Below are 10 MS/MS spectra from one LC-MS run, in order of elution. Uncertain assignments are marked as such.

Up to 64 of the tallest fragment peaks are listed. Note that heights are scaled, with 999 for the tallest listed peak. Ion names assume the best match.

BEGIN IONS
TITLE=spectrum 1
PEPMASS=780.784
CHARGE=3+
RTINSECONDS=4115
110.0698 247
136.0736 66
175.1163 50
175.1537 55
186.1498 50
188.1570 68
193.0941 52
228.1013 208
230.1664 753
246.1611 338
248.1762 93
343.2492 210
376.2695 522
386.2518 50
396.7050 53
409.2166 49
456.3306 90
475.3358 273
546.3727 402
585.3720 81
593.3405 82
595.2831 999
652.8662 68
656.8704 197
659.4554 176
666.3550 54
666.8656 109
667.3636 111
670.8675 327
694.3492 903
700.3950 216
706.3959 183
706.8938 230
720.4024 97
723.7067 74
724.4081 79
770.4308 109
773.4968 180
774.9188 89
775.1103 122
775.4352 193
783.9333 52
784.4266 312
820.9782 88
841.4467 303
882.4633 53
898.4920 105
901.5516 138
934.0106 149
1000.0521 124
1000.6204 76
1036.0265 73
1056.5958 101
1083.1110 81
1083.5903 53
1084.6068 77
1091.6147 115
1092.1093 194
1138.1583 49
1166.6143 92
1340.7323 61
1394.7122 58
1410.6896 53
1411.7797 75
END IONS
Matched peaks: 376.2695 -> y1+ | 475.3358 -> y2+ | 546.3727 -> y3+ | 659.4554 -> y4+ | 773.4968 -> y5+ | 901.5516 -> y6+ | 1000.6204 -> y7+ | 820.9782 -> y11++ | 343.2492 -> b1+ | 456.3306 -> b2+ | 585.3720 -> b3+ | 700.3950 -> b4+ | 1340.7323 -> b8+ | 670.8675 -> b8++ | 720.4024 -> b9++ | 784.4266 -> b10++ | 841.4467 -> b11++ | 934.0106 -> y13-H2O++ | 775.1103 -> precursor-NH3+++ | 230.1664 -> tag ion
Assignment: [TMT6plex]-LLEDK[TMT6plex]N[Ammonia-loss]GEVQNLAVK[TMT6plex] (prob. 70%)

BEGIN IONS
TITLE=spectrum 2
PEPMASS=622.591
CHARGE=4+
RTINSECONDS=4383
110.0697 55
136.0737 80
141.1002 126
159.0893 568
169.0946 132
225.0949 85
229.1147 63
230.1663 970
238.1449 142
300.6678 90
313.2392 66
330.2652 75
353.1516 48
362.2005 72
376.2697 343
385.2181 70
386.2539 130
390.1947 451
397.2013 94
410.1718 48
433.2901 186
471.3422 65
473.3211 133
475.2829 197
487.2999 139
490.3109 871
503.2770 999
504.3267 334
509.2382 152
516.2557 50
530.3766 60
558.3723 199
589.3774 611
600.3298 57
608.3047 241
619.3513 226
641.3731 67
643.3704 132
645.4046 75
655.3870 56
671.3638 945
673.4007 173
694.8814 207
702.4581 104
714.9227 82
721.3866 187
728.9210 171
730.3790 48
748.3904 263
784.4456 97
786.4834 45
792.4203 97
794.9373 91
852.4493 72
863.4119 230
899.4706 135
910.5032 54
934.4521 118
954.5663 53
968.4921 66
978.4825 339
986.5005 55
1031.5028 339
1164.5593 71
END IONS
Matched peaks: 376.2697 -> y1+ | 504.3267 -> y2+ | 619.3513 -> y3+ | 748.3904 -> y4+ | 863.4119 -> y5+ | 934.4521 -> y6+ | 1031.5028 -> y7+ | 516.2557 -> y7++ | 694.8814 -> y8++ | 794.9373 -> y10++ | 852.4493 -> y11++ | 390.1947 -> b1+ | 503.2770 -> b2+ | 600.3298 -> b3+ | 671.3638 -> b4+ | 784.4456 -> b5+ | 899.4706 -> b6+ | 986.5005 -> b7+ | 728.9210 -> b9++ | 487.2999 -> y2-NH3+ | 730.3790 -> y4-H2O+ | 968.4921 -> b7-H2O+ | 362.2005 -> a1+ | 475.2829 -> a2+ | 643.3704 -> a4+ | 141.1002 -> PA-CO internal | 169.0946 -> PA internal | 229.1147 -> LD internal | 397.2013 -> PALD internal | 471.3422 -> LK[TMT6plex] internal | 558.3723 -> SLK[TMT6plex] internal | 641.3731 -> K[TMT6plex]PAN[Deamidated] internal | 673.4007 -> DSLK[TMT6plex] internal | 230.1663 -> tag ion
Assignment: [TMT6plex]-C[Carbamidomethyl]IPALDSLK[TMT6plex]PAN[Deamidated]EDQK[TMT6plex] (prob. 99%)
Molecular formula: C100[13C]12H186N23[15N]3O34S; Bonds covered: 15 of 15; From protein: 60 kDa heat shock protein, mitochondrial (Hspd1, P63038); Protein's organism: Mus musculus

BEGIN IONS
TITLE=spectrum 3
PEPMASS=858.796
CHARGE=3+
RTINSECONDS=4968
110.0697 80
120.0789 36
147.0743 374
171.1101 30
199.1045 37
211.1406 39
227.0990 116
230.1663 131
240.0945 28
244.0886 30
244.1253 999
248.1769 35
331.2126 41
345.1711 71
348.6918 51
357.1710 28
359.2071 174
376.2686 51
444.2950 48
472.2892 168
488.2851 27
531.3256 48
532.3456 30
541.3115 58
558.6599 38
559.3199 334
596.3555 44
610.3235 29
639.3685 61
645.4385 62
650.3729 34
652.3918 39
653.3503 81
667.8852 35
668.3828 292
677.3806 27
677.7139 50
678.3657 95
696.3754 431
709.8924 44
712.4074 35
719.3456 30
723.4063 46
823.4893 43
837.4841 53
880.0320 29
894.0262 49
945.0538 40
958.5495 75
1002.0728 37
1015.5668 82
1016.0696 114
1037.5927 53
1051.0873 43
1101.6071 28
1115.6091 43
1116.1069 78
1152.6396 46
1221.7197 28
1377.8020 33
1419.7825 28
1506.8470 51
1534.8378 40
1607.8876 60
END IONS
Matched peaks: 147.0743 -> y1+ | 244.1253 -> y2+ | 345.1711 -> y3+ | 359.2071 -> b1+ | 472.2892 -> b2+ | 559.3199 -> b3+ | 696.3754 -> b4+ | 348.6918 -> b4++ | 837.4841 -> b12++ | 894.0262 -> b13++ | 958.5495 -> b14++ | 1015.5668 -> b15++ | 1051.0873 -> b16++ | 1115.6091 -> b17++ | 227.0990 -> y2-NH3+ | 541.3115 -> b3-H2O+ | 678.3657 -> b4-H2O+ | 331.2126 -> a1+ | 444.2950 -> a2+ | 531.3256 -> a3+ | 668.3828 -> a4+ | 171.1101 -> TP-CO internal | 199.1045 -> TP internal | 211.1406 -> PL internal | 244.0886 -> EN internal | 357.1710 -> LEN internal | 110.0697 -> immonium H | 230.1663 -> tag ion | 1016.0696 -> b15++ isotope | 1116.1069 -> b17++ isotope
Assignment: [TMT6plex]-ELSHPPLYR[Dimethyl]LPLLENAETPQ (prob. 80%)

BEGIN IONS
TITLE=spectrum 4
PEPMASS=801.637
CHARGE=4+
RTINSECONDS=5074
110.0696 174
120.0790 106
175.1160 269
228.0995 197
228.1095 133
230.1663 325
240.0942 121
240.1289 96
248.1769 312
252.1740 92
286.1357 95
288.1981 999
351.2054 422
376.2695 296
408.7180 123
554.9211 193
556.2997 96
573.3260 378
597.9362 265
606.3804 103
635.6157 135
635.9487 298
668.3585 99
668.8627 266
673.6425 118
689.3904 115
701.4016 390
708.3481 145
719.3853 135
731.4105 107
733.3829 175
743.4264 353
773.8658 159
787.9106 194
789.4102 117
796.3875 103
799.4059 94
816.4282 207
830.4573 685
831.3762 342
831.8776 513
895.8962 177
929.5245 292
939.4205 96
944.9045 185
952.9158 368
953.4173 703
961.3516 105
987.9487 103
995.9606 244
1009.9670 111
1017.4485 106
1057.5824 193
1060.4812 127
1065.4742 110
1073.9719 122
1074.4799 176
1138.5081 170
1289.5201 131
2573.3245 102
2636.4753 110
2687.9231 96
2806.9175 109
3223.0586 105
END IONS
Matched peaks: 175.1160 -> y1+ | 288.1981 -> y2+ | 573.3260 -> y5+ | 743.4264 -> y7+ | 830.4573 -> y8+ | 929.5245 -> y9+ | 1057.5824 -> y10+ | 701.4016 -> b4+ | 351.2054 -> b4++ | 816.4282 -> b5+ | 408.7180 -> b5++ | 708.3481 -> b10++ | 773.8658 -> b11++ | 831.3762 -> b12++ | 895.8962 -> b13++ | 952.9158 -> b14++ | 635.6157 -> b14+++ | 1073.9719 -> b16++ | 556.2997 -> y5-NH3+ | 799.4059 -> b5-NH3+ | 1065.4742 -> b16-NH3++ | 286.1357 -> IGN[Deamidated] internal | 230.1663 -> tag ion | 635.9487 -> b14+++ isotope | 831.8776 -> b12++ isotope | 953.4173 -> b14++ isotope | 1074.4799 -> b16++ isotope
Assignment: [TMT6plex]-RVTN[Deamidated]DARENEMDENLEQVSGIIGN[Deamidated]LR (prob. 98%)
Molecular formula: C128[13C]4H220N39[15N]O50S; Bonds covered: 14 of 25; From protein: Synaptosomal-associated protein 25 (Snap25, P60879); Protein's organism: Mus musculus

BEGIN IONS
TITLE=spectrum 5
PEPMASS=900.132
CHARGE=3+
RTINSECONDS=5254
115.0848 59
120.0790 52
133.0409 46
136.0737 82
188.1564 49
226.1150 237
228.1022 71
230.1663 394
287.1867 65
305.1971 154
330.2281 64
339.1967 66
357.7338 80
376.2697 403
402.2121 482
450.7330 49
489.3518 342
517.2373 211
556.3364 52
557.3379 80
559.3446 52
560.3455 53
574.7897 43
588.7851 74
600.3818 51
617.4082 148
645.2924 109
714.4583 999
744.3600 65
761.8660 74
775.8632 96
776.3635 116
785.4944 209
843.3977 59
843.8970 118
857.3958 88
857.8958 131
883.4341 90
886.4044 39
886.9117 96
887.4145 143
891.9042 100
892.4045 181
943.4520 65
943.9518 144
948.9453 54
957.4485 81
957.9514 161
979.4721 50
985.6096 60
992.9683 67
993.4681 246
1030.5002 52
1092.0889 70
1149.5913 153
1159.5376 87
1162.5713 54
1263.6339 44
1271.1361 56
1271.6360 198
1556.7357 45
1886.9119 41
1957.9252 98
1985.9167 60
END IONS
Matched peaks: 376.2697 -> y1+ | 489.3518 -> y2+ | 617.4082 -> y3+ | 714.4583 -> y4+ | 357.7338 -> y4++ | 785.4944 -> y5+ | 985.6096 -> y7+ | 287.1867 -> b1+ | 402.2121 -> b2+ | 517.2373 -> b3+ | 645.2924 -> b4+ | 744.3600 -> b5+ | 450.7330 -> b6++ | 588.7851 -> b8++ | 775.8632 -> b11++ | 857.3958 -> b12++ | 957.4485 -> b14++ | 992.9683 -> b15++ | 600.3818 -> y3-NH3+ | 883.4341 -> b6-NH3+ | 1030.5002 -> b7-NH3+ | 1159.5376 -> b8-NH3+ | 1271.6360 -> b9-H2O+ | 891.9042 -> b13-H2O++ | 892.4045 -> b13-NH3++ | 948.9453 -> b14-NH3++ | 226.1150 -> PQ internal | 339.1967 -> PQI internal | 120.0790 -> immonium F | 133.0409 -> immonium C(cam) | 136.0737 -> immonium Y | 230.1663 -> tag ion | 776.3635 -> b11++ isotope | 857.8958 -> b12++ isotope | 957.9514 -> b14++ isotope
Assignment: [TMT6plex]-GN[Deamidated]DQVRFELTC[Carbamidomethyl]YSLAPQIK[TMT6plex] (prob. 99%)
Molecular formula: C114[13C]8H194N28[15N]2O36S; Bonds covered: 14 of 18; From protein: Argininosuccinate synthase (Ass1, P16460); Protein's organism: Mus musculus

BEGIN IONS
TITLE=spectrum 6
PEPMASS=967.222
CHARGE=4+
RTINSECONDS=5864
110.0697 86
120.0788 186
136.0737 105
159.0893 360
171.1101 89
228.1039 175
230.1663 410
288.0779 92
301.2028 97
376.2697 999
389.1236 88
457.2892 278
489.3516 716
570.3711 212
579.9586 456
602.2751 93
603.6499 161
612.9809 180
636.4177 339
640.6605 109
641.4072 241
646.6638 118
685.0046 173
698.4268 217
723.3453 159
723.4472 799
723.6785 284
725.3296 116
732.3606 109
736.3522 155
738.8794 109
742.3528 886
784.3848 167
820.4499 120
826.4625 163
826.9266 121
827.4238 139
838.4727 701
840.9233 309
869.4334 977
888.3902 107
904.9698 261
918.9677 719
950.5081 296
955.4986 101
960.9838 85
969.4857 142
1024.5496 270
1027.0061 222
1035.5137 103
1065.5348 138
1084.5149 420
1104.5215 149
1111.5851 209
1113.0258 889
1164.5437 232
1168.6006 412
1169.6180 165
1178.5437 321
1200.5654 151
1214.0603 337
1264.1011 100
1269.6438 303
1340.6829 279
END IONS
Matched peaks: 376.2697 -> y1+ | 489.3516 -> y2+ | 636.4177 -> y3+ | 723.4472 -> y4+ | 838.4727 -> y5+ | 1024.5496 -> y6+ | 1111.5851 -> y7+ | 1168.6006 -> y8+ | 1269.6438 -> y9+ | 1340.6829 -> y10+ | 301.2028 -> b1+ | 457.2892 -> b3+ | 570.3711 -> b4+ | 641.4072 -> b5+ | 698.4268 -> b6+ | 950.5081 -> b8+ | 1065.5348 -> b9+ | 784.3848 -> b13++ | 840.9233 -> b14++ | 869.4334 -> b15++ | 579.9586 -> b15+++ | 918.9677 -> b16++ | 612.9809 -> b16+++ | 969.4857 -> b17++ | 646.6638 -> b17+++ | 1027.0061 -> b18++ | 685.0046 -> b18+++ | 1084.5149 -> b19++ | 723.3453 -> b19+++ | 1113.0258 -> b20++ | 742.3528 -> b20+++ | 1178.5437 -> b21++ | 1214.0603 -> b22++ | 960.9838 -> b17-NH3++ | 1104.5215 -> b20-NH3++ | 171.1101 -> LG internal | 288.0779 -> DDG internal | 389.1236 -> TDDG internal | 110.0697 -> immonium H | 120.0788 -> immonium F | 159.0893 -> immonium W | 230.1663 -> tag ion | 723.6785 -> b19+++ isotope
Assignment: [TMT6plex]-AGVLAGHDN[Deamidated]RVSC[Carbamidomethyl]LGVTDDGMAVATGSWDSFLK[TMT6plex] (prob. 98%)
Molecular formula: C161[13C]8H267N43[15N]2O54S2; Bonds covered: 27 of 32

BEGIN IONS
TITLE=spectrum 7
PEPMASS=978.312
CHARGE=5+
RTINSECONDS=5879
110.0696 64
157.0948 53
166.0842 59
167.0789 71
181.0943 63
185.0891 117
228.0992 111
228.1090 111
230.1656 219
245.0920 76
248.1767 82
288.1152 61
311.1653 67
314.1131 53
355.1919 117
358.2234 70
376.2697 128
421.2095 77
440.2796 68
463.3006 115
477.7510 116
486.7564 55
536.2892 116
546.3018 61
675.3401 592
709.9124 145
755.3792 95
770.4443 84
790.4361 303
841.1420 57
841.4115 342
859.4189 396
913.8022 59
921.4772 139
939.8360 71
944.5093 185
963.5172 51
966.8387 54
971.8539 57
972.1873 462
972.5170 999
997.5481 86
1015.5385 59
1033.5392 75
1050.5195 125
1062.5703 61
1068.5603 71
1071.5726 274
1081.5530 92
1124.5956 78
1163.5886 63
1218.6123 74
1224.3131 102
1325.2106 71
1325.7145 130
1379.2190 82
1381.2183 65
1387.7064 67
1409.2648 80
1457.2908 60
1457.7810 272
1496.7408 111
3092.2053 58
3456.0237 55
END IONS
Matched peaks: 376.2697 -> y1+ | 463.3006 -> y2+ | 790.4361 -> y5+ | 921.4772 -> y6+ | 1050.5195 -> y7+ | 1163.5886 -> y8+ | 1496.7408 -> y10+ | 1033.5392 -> y13++ | 1325.2106 -> y16++ | 1409.2648 -> y18++ | 939.8360 -> y18+++ | 1457.7810 -> y19++ | 972.1873 -> y19+++ | 1124.5956 -> y24+++ | 358.2234 -> b1+ | 546.3018 -> b3+ | 675.3401 -> b4+ | 859.4189 -> b6+ | 1071.5726 -> b8+ | 1218.6123 -> b9+ | 841.4115 -> b6-H2O+ | 157.0948 -> PS-CO internal | 167.0789 -> PS-H2O internal | 185.0891 -> PS internal | 245.0920 -> M[Oxidation]P internal | 288.1152 -> SAE internal | 355.1919 -> PSIG internal | 230.1656 -> tag ion | 972.5170 -> y19+++ isotope | 1325.7145 -> y16++ isotope
Assignment: [TMT6plex]-QSTEPSIVM[Oxidation]PSIGLSAEPPAPK[TMT6plex]EPK[TMT6plex]DWFIEMPTESK[TMT6plex] picked at isotope +1 (prob. 98%)
Molecular formula: C209[13C]16H357N45[15N]4O66S2; Bonds covered: 18 of 35; From protein: Microtubule-associated protein 2 (Map2, P20357); Protein's organism: Mus musculus

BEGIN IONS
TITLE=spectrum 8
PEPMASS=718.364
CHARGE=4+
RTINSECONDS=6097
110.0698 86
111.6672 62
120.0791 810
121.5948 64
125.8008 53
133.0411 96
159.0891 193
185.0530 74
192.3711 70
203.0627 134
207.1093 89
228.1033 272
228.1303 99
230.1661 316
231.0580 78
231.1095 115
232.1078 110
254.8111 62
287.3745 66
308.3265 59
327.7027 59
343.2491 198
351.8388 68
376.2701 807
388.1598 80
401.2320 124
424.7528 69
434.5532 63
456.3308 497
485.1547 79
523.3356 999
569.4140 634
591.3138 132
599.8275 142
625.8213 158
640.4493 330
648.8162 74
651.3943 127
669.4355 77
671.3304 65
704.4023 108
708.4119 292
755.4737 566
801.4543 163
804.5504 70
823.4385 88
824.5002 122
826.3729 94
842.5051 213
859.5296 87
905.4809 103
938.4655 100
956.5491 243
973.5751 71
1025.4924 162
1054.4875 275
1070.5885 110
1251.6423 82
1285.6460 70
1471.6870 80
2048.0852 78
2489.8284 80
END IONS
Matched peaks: 376.2701 -> y1+ | 523.3356 -> y2+ | 651.3943 -> y3+ | 708.4119 -> y4+ | 823.4385 -> y5+ | 938.4655 -> y6+ | 1025.4924 -> y7+ | 1285.6460 -> y9+ | 343.2491 -> b1+ | 456.3308 -> b2+ | 569.4140 -> b3+ | 640.4493 -> b4+ | 755.4737 -> b5+ | 842.5051 -> b6+ | 956.5491 -> b7+ | 1070.5885 -> b8+ | 824.5002 -> b6-H2O+ | 185.0530 -> DS-H2O internal | 203.0627 -> DS internal | 228.1303 -> VQ internal | 231.0580 -> N[Deamidated]D internal | 388.1598 -> QC[Carbamidomethyl]V internal | 120.0791 -> immonium F | 133.0411 -> immonium C(cam) | 230.1661 -> tag ion
Assignment: [TMT6plex]-ILIADSNNQC[Carbamidomethyl]VQIFSN[Deamidated]DGQFK[TMT6plex] (prob. 99%)
Molecular formula: C120[13C]8H202N30[15N]2O40S; Bonds covered: 16 of 20; From protein: Tripartite motif-containing protein 2 (Trim2, Q9ESN6); Protein's organism: Mus musculus

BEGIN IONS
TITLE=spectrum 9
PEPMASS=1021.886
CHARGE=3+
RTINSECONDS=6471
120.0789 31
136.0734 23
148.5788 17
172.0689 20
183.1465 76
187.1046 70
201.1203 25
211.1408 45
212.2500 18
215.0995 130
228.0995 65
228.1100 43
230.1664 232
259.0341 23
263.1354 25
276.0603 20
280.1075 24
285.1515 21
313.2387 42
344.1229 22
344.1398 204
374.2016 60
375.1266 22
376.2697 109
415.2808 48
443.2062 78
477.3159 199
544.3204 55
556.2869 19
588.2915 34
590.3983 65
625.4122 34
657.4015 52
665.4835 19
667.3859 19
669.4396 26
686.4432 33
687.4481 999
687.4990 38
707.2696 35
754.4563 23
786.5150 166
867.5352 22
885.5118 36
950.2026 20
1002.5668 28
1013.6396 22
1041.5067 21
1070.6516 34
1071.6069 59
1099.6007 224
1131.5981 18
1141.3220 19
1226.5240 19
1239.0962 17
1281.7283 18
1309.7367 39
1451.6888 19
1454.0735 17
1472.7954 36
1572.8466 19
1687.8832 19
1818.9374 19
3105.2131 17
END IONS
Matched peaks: 376.2697 -> y1+ | 477.3159 -> y2+ | 590.3983 -> y3+ | 687.4481 -> y4+ | 786.5150 -> y5+ | 1013.6396 -> y7+ | 1070.6516 -> y8+ | 215.0995 -> b2+ | 344.1398 -> b3+ | 443.2062 -> b4+ | 556.2869 -> b5+ | 1099.6007 -> b8+ | 1309.7367 -> b10+ | 1472.7954 -> b11+ | 669.4396 -> y4-H2O+ | 187.1046 -> a2+ | 1071.6069 -> a8+ | 172.0689 -> GN internal | 183.1465 -> PI-CO internal | 211.1408 -> PI internal | 263.1354 -> YV internal | 276.0603 -> DC[Carbamidomethyl] internal | 285.1515 -> GNL internal | 374.2016 -> PIY internal | 375.1266 -> VDC[Carbamidomethyl] internal | 415.2808 -> GK[TMT6plex] internal | 544.3204 -> EGK[TMT6plex] internal | 588.2915 -> PIYVD internal | 625.4122 -> GK[TMT6plex]PI internal | 657.4015 -> LEGK[TMT6plex] internal | 120.0789 -> immonium F | 136.0734 -> immonium Y | 230.1664 -> tag ion
Assignment: DVEVLEGK[TMT6plex]PIYVDC[Carbamidomethyl]FGNLVPLTK[TMT6plex] (prob. 99%)
Molecular formula: C135[13C]8H229N29[15N]2O40S; Bonds covered: 14 of 22; From protein: Ankyrin-2 (Ank2, Q8C8R3); Protein's organism: Mus musculus

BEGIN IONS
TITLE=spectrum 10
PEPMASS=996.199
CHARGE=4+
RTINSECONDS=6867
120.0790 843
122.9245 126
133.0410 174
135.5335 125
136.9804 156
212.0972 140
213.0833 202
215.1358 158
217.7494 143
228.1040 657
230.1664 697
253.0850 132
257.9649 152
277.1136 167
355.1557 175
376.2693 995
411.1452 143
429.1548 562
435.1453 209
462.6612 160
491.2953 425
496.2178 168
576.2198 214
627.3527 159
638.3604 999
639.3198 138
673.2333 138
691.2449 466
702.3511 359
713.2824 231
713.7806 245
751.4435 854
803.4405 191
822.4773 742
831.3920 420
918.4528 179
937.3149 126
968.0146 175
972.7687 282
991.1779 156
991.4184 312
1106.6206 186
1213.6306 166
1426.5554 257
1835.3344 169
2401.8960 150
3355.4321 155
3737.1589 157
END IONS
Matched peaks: 376.2693 -> y1+ | 491.2953 -> y2+ | 638.3604 -> y3+ | 751.4435 -> y4+ | 822.4773 -> y5+ | 1106.6206 -> y8+ | 702.3511 -> b4+ | 831.3920 -> b5+ | 991.4184 -> b6+ | 496.2178 -> b6++ | 713.2824 -> b10++ | 213.0833 -> PD internal | 277.1136 -> FE internal | 429.1548 -> PDTD internal | 435.1453 -> FGDD internal | 576.2198 -> PDTDF internal | 691.2449 -> PDTDFD internal | 120.0790 -> immonium F | 133.0410 -> immonium C(cam) | 230.1664 -> tag ion | 713.7806 -> b10++ isotope
Assignment: NK[TMT6plex]DDEC[Carbamidomethyl]FGDDIEELPDTDFDFEGNLALFDK[TMT6plex] (prob. 90%)
Molecular formula: C169[13C]8H259N37[15N]2O63S; Bonds covered: 10 of 29; From protein: Enhancer of mRNA-decapping protein 3 (Edc3, Q8K2D3); Protein's organism: Mus musculus

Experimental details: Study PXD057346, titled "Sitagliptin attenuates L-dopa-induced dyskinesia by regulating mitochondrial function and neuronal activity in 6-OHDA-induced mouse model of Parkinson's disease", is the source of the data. Sample: Mus musculus. Conditions of this sample: run type: fraction series; material: striatum; mixed conditions: vehicle + L-dopa and sitagliptin + L-dopa; fraction: fraction 05. Digested with trypsin. Fragmentation: HCD; instrument: Orbitrap Exploris 240.